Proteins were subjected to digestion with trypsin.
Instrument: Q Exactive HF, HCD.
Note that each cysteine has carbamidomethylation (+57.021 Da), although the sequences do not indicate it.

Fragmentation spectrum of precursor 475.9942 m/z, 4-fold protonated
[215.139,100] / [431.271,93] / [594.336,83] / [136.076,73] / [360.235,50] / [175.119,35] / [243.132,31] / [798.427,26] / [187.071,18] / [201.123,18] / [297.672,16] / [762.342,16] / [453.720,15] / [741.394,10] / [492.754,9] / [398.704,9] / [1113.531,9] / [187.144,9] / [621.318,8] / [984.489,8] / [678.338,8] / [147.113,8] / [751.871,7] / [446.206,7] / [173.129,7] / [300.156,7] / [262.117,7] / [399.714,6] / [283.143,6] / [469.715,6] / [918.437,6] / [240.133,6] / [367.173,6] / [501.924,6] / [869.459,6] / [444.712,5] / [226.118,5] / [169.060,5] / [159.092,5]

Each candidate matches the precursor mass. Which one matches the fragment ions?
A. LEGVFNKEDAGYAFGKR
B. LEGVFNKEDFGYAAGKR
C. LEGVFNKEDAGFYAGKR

LEGVFNKEDAGFYAGKR, candidate C.

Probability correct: 0.99
Matched peaks:
136.076  immonium Y
169.060  int EG-H2O
175.119  y1
187.071  int EG
215.139  a2
243.132  b2
262.117  int FN
297.672  y5^2
300.156  b3
360.235  y3
399.714  y7^2
431.271  y4
492.754  y9^2
594.336  y5
621.318  y11^2
678.338  y12^2
741.394  y6
751.871  y13^2
798.427  y7
869.459  y8
984.489  y9
1113.531  y10